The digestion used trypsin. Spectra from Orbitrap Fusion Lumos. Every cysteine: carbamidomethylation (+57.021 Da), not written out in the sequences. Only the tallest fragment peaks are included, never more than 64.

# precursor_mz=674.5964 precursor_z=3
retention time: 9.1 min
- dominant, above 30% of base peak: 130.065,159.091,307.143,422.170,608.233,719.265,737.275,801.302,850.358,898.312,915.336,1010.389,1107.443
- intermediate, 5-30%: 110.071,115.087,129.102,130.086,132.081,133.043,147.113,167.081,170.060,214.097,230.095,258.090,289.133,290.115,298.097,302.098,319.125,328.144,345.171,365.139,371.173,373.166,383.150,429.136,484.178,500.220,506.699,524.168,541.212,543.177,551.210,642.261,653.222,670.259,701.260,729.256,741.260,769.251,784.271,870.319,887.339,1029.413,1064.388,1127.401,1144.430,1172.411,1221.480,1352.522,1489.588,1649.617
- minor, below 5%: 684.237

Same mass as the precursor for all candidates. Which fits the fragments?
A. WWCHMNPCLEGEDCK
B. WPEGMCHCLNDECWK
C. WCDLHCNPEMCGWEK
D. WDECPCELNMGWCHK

Best fit: A

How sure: confident
Peak assignments:
110.07,H immonium
129.10,y1-H2O
130.09,y1-NH3
133.04,C(cam) immonium
147.11,y1
159.09,W immonium
230.10,int PC-CO
258.09,int PC
289.13,y2-H2O
290.12,y2-NH3
298.10,int CH
302.10,int GED
307.14,y2
345.17,a2
371.17,int PCL
373.17,b2
383.15,int HMN
422.17,y3
429.14,int CHM
484.18,int WCH
500.22,int PCLE
506.70,b7²⁺
543.18,int CHMN
551.21,y4
608.23,y5
642.26,a4
670.26,b4
719.27,y6-H2O
737.28,y6
801.30,b5
850.36,y7
887.34,a6
898.31,b6-NH3
915.34,b6
1010.39,y8
1107.44,y9
1144.43,a8
1172.41,b8
1221.48,y10
1352.52,y11
1489.59,y12
1649.62,y13